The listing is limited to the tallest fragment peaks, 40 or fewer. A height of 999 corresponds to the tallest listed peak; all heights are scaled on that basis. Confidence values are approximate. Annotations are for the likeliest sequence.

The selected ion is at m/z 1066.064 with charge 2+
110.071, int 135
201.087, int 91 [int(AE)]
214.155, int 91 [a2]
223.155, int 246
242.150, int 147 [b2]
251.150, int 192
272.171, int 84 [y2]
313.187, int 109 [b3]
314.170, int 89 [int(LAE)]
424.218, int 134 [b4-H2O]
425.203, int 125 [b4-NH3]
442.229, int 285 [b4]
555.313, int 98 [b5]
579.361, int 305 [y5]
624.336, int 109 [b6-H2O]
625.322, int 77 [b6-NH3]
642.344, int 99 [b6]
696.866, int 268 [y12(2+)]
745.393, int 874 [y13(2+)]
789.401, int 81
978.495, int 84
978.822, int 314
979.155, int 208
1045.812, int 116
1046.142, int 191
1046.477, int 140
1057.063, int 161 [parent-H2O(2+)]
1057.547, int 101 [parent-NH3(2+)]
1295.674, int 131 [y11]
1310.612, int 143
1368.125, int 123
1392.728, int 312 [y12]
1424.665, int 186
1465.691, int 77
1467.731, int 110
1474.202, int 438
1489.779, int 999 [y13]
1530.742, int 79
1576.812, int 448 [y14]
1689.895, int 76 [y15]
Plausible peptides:
1) QLAEISPPPQEYQAPPLPR	high, 99%
Modified residues: none
Theoretical neutral mass: 2130.1110 Da
Intensity explained: 65%
Backbone bonds with an ion: 9 of 18
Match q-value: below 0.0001
Source protein: ADP-dependent (S)-NAD(P)H-hydrate dehydratase (nnrD, B2URH2)
Observed mass: 2130.113 Da

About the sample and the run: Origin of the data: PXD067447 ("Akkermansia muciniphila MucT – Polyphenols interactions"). Derived from Akkermansia muciniphila ATCC BAA-835. The sample: strain: MucT (ATCC BAA-835); material: cells; medium: basal medium; treatment: vehicle control; time: 21 h. Digestion was done with trypsin. Instrument = Orbitrap Exploris 480; fragmentation = HCD.